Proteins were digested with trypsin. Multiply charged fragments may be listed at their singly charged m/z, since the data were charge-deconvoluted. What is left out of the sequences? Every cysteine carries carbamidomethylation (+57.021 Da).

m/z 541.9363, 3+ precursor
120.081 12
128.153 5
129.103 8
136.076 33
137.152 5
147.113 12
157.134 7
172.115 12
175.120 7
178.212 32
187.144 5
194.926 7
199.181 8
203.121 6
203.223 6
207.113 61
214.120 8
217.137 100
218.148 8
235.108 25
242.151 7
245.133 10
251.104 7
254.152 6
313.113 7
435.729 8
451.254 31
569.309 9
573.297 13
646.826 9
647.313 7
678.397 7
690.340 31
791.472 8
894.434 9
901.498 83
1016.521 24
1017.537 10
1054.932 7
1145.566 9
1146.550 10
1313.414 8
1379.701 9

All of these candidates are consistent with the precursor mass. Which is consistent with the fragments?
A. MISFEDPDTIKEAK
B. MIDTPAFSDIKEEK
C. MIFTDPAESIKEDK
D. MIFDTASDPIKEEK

Chosen: A (MISFEDPDTIKEAK). The counts of b and y ions that match are 10 for A, 3 for B, 4 for C and 4 for D.

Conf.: almost certain
Labelled peaks: {"F immonium": 120.081, "y1-H2O": 129.103, "y1": 147.113, "internal SF-CO": 207.113, "a2": 217.137, "y2": 218.148, "internal SF": 235.108, "b2": 245.133, "y8++": 451.254, "y10++": 573.297, "y11++": 646.826, "y12++": 690.340, "y8": 901.498, "y9": 1016.521, "y10": 1145.566}